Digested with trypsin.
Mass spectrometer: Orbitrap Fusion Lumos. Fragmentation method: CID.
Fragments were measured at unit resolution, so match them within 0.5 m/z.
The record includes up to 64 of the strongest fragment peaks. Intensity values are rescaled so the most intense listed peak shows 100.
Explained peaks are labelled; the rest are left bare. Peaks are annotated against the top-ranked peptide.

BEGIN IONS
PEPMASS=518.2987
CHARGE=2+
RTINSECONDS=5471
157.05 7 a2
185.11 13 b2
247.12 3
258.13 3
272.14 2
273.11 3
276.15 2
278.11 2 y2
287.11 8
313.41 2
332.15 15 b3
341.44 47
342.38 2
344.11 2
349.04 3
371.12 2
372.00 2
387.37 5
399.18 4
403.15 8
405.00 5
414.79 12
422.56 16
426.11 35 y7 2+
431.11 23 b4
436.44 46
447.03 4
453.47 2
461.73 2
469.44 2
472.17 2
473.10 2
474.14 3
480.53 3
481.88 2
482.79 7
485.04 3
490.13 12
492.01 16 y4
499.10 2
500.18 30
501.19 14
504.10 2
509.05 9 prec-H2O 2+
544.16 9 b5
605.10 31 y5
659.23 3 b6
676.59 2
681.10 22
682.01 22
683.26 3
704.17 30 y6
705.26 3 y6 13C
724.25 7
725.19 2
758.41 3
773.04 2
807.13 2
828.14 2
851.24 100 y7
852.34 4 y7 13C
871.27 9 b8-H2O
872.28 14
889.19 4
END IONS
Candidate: ALFVIDVMK 99%
Mods: none
Elemental formula: C49H82N10O12S
Cleavages seen: 6 of 8
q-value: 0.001
Residues whose order the peaks leave open: A1-L2, M8-K9